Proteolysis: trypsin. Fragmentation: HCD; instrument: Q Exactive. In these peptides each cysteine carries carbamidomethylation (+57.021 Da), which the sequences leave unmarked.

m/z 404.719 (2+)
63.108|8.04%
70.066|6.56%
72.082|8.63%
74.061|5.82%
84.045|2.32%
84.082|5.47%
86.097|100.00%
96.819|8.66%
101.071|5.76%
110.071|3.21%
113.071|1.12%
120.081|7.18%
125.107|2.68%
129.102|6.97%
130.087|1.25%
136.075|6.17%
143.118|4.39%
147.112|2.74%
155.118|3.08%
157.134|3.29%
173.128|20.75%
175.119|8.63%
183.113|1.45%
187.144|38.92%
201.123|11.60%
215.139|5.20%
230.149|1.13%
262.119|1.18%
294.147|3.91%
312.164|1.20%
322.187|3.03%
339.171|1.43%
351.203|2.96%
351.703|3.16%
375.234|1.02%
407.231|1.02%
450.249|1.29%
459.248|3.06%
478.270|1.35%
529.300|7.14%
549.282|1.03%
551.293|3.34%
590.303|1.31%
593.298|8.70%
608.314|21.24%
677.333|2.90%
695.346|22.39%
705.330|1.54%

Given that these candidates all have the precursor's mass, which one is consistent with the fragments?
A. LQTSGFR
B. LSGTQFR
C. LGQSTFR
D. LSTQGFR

The answer is B, LSGTQFR. Matched b and y ions: 3 for A, 7 for B, 3 for C and 5 for D.

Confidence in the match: almost certain
Assignments:
imm. L/I	86.097
y6	695.346
y5	608.314
a2	173.128
b2	201.123
y1	175.119
imm. F	120.081
imm. T	74.061
imm. Q	101.071
y4	551.293
y2	322.187
y6-H2O	677.333
imm. Q-NH3	84.045
b2-H2O	183.113
y6-H2O++	339.171
y5-H2O	590.303
y3	450.249
a3	230.149